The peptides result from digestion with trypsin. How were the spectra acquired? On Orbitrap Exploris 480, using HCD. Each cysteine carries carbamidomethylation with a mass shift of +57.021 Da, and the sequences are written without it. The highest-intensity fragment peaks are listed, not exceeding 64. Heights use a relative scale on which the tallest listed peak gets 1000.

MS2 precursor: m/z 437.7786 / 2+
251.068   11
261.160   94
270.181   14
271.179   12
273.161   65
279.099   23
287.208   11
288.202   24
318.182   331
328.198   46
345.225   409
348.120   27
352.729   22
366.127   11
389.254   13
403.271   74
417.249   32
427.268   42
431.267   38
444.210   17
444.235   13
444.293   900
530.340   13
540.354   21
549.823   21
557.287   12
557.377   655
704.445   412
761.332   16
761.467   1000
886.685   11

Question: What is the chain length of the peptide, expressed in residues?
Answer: It has 8 residues.

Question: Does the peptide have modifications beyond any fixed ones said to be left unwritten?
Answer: No, none.

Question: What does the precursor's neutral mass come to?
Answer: With 1.00728 as the proton mass, (m/z − 1.00728) × 2 = 873.543 Da.

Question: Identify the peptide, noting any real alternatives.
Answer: {"LGFLVGLR": "99%"}

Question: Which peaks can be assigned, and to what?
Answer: int FL 261.160 | int LVG 270.181 | y2-NH3 271.179 | y2 288.202 | b3 318.182 | y3-NH3 328.198 | y3 345.225 | y6++ 352.729 | a4 403.271 | int GFLV 417.249 | y4-NH3 427.268 | b4 431.267 | y4 444.293 | b5 530.340 | y5-NH3 540.354 | y5 557.377 | y6 704.445 | y7 761.467

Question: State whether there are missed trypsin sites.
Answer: None present.

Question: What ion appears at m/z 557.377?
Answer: For m/z 557.377, the assignment is y5: the last 5 residues (LVGLR), charge 1+.